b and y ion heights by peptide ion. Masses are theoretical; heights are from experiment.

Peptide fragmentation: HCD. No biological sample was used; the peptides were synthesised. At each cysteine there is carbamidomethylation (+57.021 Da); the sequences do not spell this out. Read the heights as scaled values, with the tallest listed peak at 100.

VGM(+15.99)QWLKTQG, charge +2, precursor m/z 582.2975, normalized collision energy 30
157.10	25	b2
204.10	26	y2
304.13	56	b3
305.15	49	y3
432.19	26	b4
433.24	100	y4
504.25	19	y8++
544.78	11	b9++
546.32	89	y5
618.27	23	b5
731.35	37	b6
732.40	79	y6
859.45	12	b7
960.50	25	b8
1064.52	26	y9

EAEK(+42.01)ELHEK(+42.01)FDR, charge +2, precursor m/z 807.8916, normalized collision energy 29
175.12	35	y1
201.09	7	b2
290.15	11	y2
330.13	2	b3
437.21	27	y3
493.76	6	y7++
500.24	15	b4
558.28	3	y8++
607.32	32	y4
629.28	15	b5
643.33	60	y9++
707.85	52	y10++
736.36	59	y5
742.36	8	b6
743.37	34	y11++
873.42	100	y6
879.42	16	b7
986.51	61	y7
1008.46	15	b8
1115.55	59	y8
1178.57	8	b9
1285.65	16	y9
1325.64	3	b10
1414.70	8	y10
1440.66	10	b11

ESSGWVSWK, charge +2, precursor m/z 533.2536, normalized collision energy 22
147.11	15	y1
217.08	11	b2
333.19	15	y2
353.19	6	y5++
381.70	3	y6++
420.22	88	y3
425.22	20	y7++
468.73	3	y8++
519.29	100	y4
547.21	2	b5
646.28	1	b6
705.37	23	y5
762.39	21	y6
849.43	31	y7
936.46	5	y8

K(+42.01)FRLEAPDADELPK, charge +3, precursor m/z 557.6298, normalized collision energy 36
147.11	7	y1
237.64	5	b3++
244.17	64	y2
294.19	4	b4++
318.18	3	b2
357.25	9	y3
358.71	19	b5++
394.23	7	b6++
442.72	31	y8++
474.28	19	b3
486.29	9	y4
587.37	13	b4
601.32	8	y5
672.36	19	y6
677.35	2	y12++
716.41	100	b5
787.45	58	b6
884.44	22	y8
955.47	2	y9
999.53	6	b8
1185.59	2	b10

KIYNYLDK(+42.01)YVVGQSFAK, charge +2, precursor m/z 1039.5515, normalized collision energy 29
147.11	14	y1
218.15	20	y2
242.19	9	b2
365.22	16	y3
405.25	19	b3
452.25	40	y4
519.29	10	b4
580.31	3	y5
622.32	3	b9++
637.33	100	y6
682.36	13	b5
736.40	56	y7
795.44	15	b6
835.47	33	y8
910.47	23	b7
998.53	34	y9
1080.57	18	b8
1168.64	39	y10
1243.64	13	b9
1283.66	39	y11
1342.70	20	b10
1396.75	32	y12
1441.77	16	b11
1559.81	16	y13
1673.85	8	y14
1836.92	8	y15

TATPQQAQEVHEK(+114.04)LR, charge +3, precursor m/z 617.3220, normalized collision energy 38
173.09	100	b2
175.12	61	y1
274.14	21	b3
288.20	18	y2
398.72	26	y5++
448.26	11	y6++
530.34	31	y3
612.33	25	y9++
659.38	70	y4
676.36	13	y10++
788.91	21	y12++
796.44	98	y5
895.51	49	y6
1024.55	36	y7
1152.61	33	y8
1223.65	37	y9
1351.71	23	y10

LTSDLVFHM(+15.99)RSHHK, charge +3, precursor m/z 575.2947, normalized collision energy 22
147.11	4	y1
215.14	20	b2
417.20	2	b4
474.73	3	y7++
548.27	7	y8++
597.80	9	y9++
654.34	5	y10++
711.86	7	y11++
720.86	2	b12++
755.37	100	y12++
789.39	4	b13++
805.90	31	y13++
811.40	3	y6

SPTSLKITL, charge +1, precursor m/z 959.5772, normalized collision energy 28
286.14	3	b3
373.17	10	b4
474.33	20	y4
486.26	26	b5
587.41	5	y5
614.35	49	b6
674.44	4	y6
727.43	100	b7
775.49	2	y7
828.48	40	b8